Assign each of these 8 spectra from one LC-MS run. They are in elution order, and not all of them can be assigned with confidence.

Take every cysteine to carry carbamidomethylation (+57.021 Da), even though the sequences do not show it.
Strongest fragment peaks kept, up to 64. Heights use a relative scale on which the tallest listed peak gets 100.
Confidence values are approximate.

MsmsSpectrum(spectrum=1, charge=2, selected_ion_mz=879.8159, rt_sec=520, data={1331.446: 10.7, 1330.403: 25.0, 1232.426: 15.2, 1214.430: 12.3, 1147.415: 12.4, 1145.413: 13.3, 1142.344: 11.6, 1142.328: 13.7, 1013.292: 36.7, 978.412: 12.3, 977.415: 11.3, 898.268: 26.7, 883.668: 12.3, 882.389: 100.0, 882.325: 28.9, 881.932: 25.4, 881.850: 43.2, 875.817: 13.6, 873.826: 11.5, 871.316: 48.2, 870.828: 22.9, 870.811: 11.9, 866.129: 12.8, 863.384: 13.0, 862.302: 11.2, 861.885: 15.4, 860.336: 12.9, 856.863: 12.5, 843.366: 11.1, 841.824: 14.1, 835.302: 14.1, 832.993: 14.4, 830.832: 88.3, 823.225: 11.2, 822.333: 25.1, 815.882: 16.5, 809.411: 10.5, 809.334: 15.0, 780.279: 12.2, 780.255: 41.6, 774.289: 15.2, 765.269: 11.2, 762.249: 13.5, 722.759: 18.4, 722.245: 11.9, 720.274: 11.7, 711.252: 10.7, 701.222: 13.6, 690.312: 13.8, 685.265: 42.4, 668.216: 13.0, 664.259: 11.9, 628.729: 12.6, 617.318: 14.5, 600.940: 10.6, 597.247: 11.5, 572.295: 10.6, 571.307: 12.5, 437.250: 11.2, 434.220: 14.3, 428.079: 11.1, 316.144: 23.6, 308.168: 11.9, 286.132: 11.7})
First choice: LSDLSTEDDDS[Phospho]GHCK
Confidence: 0.90
Calculated mass: 1757.6451 Da
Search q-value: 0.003
Precursor neutral mass: 1757.617 Da
Peaks accounted for: 668.216 = y5, 898.268 = y7 +DD, 1013.292 = y8 +D, 1142.344 = y9 +E, 1330.403 = y11 +ST, 722.245 = y12^2 +L, 316.144 = b3 +LSD, 617.318 = b6 +LST, 685.265 = y6-H3PO4, 1145.413 = y10-H3PO4, 1232.426 = y11-H3PO4, 774.289 = y14-H3PO4^2, 843.366 = b8-H2O, 830.832 = precursor-H3PO4^2, 870.828 = precursor-H2O^2, 871.316 = precursor-NH3^2

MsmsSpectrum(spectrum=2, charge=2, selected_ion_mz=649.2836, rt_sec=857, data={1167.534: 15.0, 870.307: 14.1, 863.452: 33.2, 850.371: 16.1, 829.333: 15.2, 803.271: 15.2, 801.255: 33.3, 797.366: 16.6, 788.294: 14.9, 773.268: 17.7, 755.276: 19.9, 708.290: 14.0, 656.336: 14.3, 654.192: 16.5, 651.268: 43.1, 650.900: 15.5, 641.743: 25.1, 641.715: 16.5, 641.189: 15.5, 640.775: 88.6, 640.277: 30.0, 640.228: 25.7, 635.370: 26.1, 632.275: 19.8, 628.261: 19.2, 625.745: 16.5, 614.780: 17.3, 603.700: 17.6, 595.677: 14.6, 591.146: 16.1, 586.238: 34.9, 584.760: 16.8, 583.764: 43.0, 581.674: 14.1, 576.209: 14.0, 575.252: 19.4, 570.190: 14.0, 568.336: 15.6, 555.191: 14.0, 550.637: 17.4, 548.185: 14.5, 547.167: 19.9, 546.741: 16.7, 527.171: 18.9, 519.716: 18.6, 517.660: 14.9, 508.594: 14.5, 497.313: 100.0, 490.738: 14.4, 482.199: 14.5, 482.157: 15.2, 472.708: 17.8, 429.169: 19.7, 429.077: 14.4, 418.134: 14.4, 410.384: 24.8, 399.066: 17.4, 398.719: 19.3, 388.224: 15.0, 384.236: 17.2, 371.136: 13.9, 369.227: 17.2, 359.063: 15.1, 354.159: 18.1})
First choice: no peptide assigned
Precursor neutral mass: 1296.553 Da

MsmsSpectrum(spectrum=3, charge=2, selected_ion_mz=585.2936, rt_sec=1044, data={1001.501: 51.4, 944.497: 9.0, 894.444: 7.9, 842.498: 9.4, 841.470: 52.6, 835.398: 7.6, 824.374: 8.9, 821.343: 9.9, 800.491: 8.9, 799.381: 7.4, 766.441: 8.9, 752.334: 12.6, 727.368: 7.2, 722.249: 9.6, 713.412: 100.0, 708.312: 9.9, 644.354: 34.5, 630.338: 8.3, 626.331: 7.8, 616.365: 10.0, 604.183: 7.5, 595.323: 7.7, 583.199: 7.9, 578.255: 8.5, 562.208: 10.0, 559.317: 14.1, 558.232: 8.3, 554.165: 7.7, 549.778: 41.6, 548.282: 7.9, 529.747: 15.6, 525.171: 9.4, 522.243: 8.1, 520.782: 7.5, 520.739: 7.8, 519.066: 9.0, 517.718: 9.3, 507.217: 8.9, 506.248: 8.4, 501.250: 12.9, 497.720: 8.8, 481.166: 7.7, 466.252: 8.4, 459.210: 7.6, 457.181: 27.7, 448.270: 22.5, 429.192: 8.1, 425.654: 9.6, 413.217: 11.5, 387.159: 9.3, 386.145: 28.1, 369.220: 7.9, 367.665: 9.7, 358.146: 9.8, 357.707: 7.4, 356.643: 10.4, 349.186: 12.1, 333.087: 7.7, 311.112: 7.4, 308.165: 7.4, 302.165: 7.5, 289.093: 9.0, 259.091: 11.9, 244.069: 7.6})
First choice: APCGAPS[Dehydrated]VTVTK
Confidence: 0.80
Alternatives: other (confidence 0.20)
Precursor neutral mass: 1168.573 Da
Peaks accounted for: 448.270 = y4, 616.365 = y6 +S[Dehydrated]V, 713.412 = y7 +P, 841.470 = y9 +GA, 1001.501 = y10 +C, 501.250 = y10^2, 549.778 = y11^2 +P, 386.145 = b4, 457.181 = b5 +A, 766.441 = y8-H2O, 311.112 = b3-H2O, 289.093 = int(CGA), 302.165 = int(TVT)

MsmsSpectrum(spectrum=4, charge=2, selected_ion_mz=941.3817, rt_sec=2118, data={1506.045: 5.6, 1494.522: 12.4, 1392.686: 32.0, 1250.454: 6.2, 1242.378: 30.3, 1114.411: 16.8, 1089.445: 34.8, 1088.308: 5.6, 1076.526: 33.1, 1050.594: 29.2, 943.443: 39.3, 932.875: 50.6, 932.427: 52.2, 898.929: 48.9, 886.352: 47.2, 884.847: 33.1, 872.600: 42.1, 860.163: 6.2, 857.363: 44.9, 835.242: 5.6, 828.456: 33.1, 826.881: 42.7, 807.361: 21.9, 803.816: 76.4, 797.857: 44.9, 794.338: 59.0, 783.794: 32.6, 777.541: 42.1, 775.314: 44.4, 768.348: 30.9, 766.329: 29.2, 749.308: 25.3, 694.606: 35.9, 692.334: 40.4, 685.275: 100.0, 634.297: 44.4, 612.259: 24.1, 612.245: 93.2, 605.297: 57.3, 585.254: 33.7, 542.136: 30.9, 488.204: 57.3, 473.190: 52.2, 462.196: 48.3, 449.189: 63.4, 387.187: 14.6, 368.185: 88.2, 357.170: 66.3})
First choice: IYIDECPSEYYNCR
Confidence: 0.90
Calculated mass: 1880.7709 Da
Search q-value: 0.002
Precursor neutral mass: 1880.749 Da
Peaks accounted for: 449.189 = y3 +NCR, 612.259 = y4 +Y, 775.314 = y5 +Y, 884.847 = y13^2, 634.297 = b5, 794.338 = b6 +C, 886.352 = y6-H2O, 1089.445 = b9-H2O, 932.875 = precursor-NH3^2

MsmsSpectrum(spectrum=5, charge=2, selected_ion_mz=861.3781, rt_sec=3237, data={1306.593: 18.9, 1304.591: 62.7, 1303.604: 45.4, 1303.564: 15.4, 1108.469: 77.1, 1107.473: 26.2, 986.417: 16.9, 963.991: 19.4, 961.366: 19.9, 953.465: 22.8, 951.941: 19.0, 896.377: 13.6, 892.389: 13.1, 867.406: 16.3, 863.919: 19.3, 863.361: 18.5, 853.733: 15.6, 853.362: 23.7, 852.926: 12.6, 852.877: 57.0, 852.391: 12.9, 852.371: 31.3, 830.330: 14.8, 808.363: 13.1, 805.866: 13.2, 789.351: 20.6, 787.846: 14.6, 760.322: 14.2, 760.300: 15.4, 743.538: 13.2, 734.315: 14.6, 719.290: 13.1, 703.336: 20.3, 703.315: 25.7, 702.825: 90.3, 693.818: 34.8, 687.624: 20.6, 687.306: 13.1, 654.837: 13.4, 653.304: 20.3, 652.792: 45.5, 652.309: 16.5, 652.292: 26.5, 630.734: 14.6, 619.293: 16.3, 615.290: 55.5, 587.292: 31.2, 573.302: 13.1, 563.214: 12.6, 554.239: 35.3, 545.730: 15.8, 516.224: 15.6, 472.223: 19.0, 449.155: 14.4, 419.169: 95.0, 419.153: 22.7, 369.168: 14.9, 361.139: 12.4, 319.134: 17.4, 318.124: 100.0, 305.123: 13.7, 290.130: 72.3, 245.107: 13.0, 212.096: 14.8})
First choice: MWTPVPNTEMSWDK
Confidence: 0.40
Alternatives: other (confidence 0.60)
Precursor neutral mass: 1720.742 Da
Peaks accounted for: 896.377 = y7, 1107.473 = y9 +PN, 554.239 = y9^2, 1303.604 = y11 +PV, 652.309 = y11^2, 702.825 = y12^2 +T, 318.124 = b2 +MW, 419.169 = b3 +T, 516.224 = b4 +P, 615.290 = b5 +V, 245.107 = y2-NH3, 545.730 = y9-NH3^2, 693.818 = y12-H2O^2, 808.363 = b7-H2O, 290.130 = a2, 852.391 = precursor-H2O^2, 852.877 = precursor-NH3^2

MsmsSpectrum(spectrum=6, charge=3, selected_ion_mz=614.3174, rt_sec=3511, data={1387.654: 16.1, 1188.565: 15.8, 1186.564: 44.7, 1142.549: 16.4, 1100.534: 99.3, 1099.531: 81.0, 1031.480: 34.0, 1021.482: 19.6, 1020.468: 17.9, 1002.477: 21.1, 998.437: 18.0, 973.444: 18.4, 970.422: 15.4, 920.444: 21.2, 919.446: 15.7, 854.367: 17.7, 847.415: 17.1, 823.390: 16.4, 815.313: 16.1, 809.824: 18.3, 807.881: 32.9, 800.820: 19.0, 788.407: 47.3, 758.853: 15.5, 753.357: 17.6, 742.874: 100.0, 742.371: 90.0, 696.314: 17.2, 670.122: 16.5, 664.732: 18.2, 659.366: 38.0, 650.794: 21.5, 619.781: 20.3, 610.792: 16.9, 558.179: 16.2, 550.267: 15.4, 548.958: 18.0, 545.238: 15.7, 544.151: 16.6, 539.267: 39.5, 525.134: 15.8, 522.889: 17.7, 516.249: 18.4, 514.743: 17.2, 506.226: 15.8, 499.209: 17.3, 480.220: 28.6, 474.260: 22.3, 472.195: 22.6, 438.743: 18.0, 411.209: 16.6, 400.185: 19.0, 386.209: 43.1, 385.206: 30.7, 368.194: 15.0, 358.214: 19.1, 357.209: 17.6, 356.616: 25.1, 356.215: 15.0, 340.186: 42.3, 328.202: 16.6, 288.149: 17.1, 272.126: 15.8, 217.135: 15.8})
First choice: ILMPSLSPT[Dehydrated]MEEGNIVK
Confidence: 0.90
Calculated mass: 1839.9474 Da
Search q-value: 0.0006
Precursor neutral mass: 1839.930 Da
Peaks accounted for: 659.366 = y6, 788.407 = y7 +E, 919.446 = y8 +M, 1002.477 = y9 +T[Dehydrated], 1099.531 = y10 +P, 550.267 = y10^2, 1186.564 = y11 +S, 742.371 = y14^2 +PSL, 807.881 = y15^2 +M, 358.214 = b3 +ILM, 385.206 = int(PSLS), 742.874 = y14^2 13C, 1100.534 = y10 13C

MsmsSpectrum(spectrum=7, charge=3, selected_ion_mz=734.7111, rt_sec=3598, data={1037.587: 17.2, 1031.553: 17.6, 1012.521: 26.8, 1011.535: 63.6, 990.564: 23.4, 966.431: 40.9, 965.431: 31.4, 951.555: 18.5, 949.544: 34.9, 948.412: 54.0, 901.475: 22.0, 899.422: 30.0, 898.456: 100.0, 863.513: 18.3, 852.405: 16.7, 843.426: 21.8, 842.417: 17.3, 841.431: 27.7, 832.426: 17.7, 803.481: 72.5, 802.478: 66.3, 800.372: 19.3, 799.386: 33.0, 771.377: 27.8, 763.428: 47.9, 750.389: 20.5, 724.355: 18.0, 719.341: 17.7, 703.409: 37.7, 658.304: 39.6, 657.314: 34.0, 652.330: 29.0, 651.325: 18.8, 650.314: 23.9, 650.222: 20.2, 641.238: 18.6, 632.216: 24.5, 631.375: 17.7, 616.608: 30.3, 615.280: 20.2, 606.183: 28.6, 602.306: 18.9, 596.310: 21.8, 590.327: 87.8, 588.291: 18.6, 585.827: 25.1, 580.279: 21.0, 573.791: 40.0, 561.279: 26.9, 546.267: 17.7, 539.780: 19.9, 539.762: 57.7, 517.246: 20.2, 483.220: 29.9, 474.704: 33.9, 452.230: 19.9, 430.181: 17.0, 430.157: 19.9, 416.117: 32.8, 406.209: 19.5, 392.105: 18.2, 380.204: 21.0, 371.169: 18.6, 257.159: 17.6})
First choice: GHLDNISNNLLIGAINIEN[Ammonia-loss]GK
Confidence: 0.25
Alternatives: GHLDNISNNLLIGAIN[Ammonia-loss]IENGK (confidence 0.10); other (confidence 0.65)
The site of the modification is ambiguous.
Precursor neutral mass: 2201.111 Da
Peaks accounted for for the first candidate: 657.314 = y6, 841.431 = y8 +AI, 898.456 = y9 +G, 1011.535 = y10 +I, 650.314 = b6, 965.431 = b9 +SNN, 483.220 = b9^2, 539.762 = b10^2 +L, 596.310 = b11^2 +L, 719.341 = b7-H2O, 948.412 = b9-NH3, 474.704 = b9-NH3^2

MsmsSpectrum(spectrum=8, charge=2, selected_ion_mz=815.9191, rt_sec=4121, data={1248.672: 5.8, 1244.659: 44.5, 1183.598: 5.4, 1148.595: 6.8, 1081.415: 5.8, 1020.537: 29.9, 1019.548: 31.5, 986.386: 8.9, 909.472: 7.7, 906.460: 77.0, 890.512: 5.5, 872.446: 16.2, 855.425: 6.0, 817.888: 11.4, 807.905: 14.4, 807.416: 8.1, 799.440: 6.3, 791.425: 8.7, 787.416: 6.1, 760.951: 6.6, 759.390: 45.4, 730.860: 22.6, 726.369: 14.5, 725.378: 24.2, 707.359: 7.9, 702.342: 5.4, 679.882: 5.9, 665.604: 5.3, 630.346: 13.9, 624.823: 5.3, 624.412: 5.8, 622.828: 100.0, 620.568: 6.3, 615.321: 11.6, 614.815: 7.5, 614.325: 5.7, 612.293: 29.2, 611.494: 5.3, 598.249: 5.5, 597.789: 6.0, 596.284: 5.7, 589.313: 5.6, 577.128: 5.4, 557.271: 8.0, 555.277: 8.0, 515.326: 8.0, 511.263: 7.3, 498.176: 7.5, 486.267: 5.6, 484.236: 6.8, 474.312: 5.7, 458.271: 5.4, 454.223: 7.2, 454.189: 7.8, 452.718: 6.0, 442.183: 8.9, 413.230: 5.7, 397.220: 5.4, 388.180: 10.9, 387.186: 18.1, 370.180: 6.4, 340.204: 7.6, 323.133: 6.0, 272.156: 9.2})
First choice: GITDPQLFEDLINR
Confidence: 0.99
Calculated mass: 1629.8362 Da
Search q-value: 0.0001
Precursor neutral mass: 1629.824 Da
Peaks accounted for: 515.326 = y4, 630.346 = y5 +D, 759.390 = y6 +E, 906.460 = y7 +F, 1019.548 = y8 +L, 1244.659 = y10 +PQ, 622.828 = y10^2, 730.860 = y12^2 +TD, 787.416 = y13^2 +I, 272.156 = b3 +GIT, 387.186 = b4 +D, 484.236 = b5 +P, 612.293 = b6 +Q, 725.378 = b7 +L, 872.446 = b8 +F, 614.325 = y10-NH3^2, 707.359 = b7-H2O, 855.425 = b8-NH3, 807.416 = precursor-NH3^2, 454.223 = int(DPQL), 486.267 = int(PQLF)

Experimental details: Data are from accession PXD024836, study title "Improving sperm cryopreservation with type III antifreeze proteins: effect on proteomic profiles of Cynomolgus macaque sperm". The sample: organism: Macaca fascicularis; material: sperm. The proteins underwent trypsin digestion. Instrument used: timsTOF Pro.